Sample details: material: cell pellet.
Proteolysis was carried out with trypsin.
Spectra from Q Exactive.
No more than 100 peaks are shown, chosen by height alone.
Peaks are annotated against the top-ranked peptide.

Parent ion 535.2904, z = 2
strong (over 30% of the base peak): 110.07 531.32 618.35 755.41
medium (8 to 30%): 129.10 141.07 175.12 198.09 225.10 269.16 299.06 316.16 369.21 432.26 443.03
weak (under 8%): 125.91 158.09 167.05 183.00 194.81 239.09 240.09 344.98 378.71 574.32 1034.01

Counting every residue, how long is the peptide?
It contains 11 residues.

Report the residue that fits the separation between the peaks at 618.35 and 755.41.
The match is histidine (H): gap 137.06, residue mass 137.06.

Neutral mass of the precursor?
1068.566 Da, obtained as 2 × (m/z − 1.00728).

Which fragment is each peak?
175.12 y1+ | 432.26 y4+ | 531.32 y5+ | 618.35 y6+ | 755.41 y7+ | 369.21 b8++ | 158.09 y1-NH3+ | 316.16 y3-NH3+ | 141.07 b2-H2O+ | 198.09 b3-H2O+ | 225.10 internal HS | 110.07 immonium H

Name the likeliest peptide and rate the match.
GTGVHSVVTGR (confidence 99%)

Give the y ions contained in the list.
y1, y4, y5, y6 and y7.

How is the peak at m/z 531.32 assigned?
m/z 531.32 is y5+: the last 5 residues (VVTGR), charge 1+.